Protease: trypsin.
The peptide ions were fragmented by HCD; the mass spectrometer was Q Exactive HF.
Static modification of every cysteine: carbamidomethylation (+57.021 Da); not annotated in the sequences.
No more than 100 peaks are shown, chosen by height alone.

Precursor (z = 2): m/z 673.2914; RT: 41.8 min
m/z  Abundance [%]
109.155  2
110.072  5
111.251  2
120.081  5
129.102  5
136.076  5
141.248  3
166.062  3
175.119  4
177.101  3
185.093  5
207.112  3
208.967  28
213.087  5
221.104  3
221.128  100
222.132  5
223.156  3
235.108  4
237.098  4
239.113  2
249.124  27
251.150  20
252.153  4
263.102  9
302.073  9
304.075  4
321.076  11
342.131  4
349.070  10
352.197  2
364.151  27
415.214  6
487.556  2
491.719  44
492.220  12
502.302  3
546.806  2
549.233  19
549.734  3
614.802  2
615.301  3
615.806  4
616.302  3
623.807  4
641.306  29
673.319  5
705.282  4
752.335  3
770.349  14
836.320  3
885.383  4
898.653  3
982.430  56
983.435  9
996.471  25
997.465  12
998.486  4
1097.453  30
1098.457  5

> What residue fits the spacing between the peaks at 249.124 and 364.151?
The match is aspartate (D): gap 115.027, residue mass 115.027.

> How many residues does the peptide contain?
It contains 11 residues.

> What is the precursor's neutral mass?
It comes to 1344.568 Da, via (m/z − 1.00728) × 2.

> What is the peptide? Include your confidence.
TFDPDEPEHMK
Est. probability: 99%
Other possibilities: none

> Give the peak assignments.
immonium H	110.07
immonium F	120.08
y1-H2O	129.10
int DP-CO	185.09
int DP	213.09
a2	221.13
a2 M+1	222.13
int FD-CO	235.11
b2	249.12
int FD	263.10
int PDE	342.13
b3	364.15
y3	415.21
y8²⁺	491.72
y8²⁺ M+1	492.22
y9²⁺	549.23
y9²⁺ M+1	549.73
y5	641.31
b6	705.28
y6-H2O	752.34
y6	770.35
y7	885.38
y8	982.43
y8 M+1	983.44
y9	1097.45
y9 M+1	1098.46